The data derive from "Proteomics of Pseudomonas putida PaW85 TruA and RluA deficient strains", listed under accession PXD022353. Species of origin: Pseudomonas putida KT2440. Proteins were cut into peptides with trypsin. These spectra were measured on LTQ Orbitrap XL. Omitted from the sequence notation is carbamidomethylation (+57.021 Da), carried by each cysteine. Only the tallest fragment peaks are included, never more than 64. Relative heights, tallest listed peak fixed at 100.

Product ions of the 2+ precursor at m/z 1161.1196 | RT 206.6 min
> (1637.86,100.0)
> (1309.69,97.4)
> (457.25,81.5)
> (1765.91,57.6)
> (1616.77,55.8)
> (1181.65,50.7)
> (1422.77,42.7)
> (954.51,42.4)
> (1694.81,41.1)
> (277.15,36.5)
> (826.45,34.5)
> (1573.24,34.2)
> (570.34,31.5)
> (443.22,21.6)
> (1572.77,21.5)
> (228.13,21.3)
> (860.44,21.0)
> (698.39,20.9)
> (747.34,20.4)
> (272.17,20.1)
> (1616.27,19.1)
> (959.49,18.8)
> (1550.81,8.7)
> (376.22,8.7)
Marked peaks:
b(2)+ 228.13
y(2)+ 272.17
b(4)+ 443.22
y(4)+ 457.25
y(5)+ 570.34
y(6)+ 698.39
y(7)+ 826.45
y(8)+ 954.51
y(10)+ 1181.65
y(11)+ 1309.69
y(12)+ 1422.77
y(14)+ 1637.86
y(15)+ 1765.91
Likeliest peptide: NLNTLQSQIQNLQQQINARP
Estimated probability: 0.99
Elemental formula: C97H165N33O33 | Monoisotopic mass: 2320.2248 Da | Precursor error: -0.0 ppm | Explained intensity: 69% | Backbone bonds with an ion: 13 of 19 | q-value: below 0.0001 | From protein: ATPase (PP_0919, Q88PD1) | Position in protein: 270-289 | Species: Pseudomonas putida | Precursor neutral mass: 2320.225 Da | Residues the ladder does not order: N1-L2, N3-T4, S7-Q8, N11-L12, N17-A18, R19-P20